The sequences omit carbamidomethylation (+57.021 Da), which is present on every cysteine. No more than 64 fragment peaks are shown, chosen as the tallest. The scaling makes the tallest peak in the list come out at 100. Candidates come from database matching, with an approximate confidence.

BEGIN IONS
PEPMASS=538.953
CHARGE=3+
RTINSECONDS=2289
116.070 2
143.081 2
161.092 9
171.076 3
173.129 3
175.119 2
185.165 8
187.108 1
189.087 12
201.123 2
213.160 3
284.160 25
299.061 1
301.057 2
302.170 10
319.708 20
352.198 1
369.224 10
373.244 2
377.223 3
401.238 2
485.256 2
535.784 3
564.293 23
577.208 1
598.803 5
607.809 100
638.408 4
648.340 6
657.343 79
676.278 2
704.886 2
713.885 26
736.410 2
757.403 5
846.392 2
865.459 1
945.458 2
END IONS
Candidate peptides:
1. TSIVSGTSEDLRPPR: confident, 99%
Modified residues: none | Chemical formula: C67H115N21O25 | Calculated monoisotopic mass: 1613.8373 Da | Explained intensity: 96% | Cleavages seen: 11 of 14 | Source protein: Zinc finger protein 414 (ZNF414, Q96IQ9) | Position in protein: 86-100 | Taxon: Homo sapiens | Neutral mass: 1613.837 Da
Assignments:
y11^2 607.81
y12^2 657.34
y13^2 713.89
b3-H2O 284.16
y10^2 564.29
y5^2 319.71
b2 189.09
y3 369.22
b3 302.17
a2 161.09
internal IV-CO 185.17
y12-H2O^2 648.34
y11-H2O^2 598.80
y14^2 757.40
y5 638.41
y6^2 377.22
y9^2 535.78
internal IV 213.16
internal SI-CO 173.13
b2-H2O 171.08
b4 401.24
y1 175.12
y6-NH3 736.41
a4 373.24
internal SI 201.12
y8^2 485.26
y13-H2O^2 704.89
y7-NH3 865.46
y3-NH3 352.20
internal VS 187.11

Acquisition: organism=Homo sapiens. Frag. method: HCD.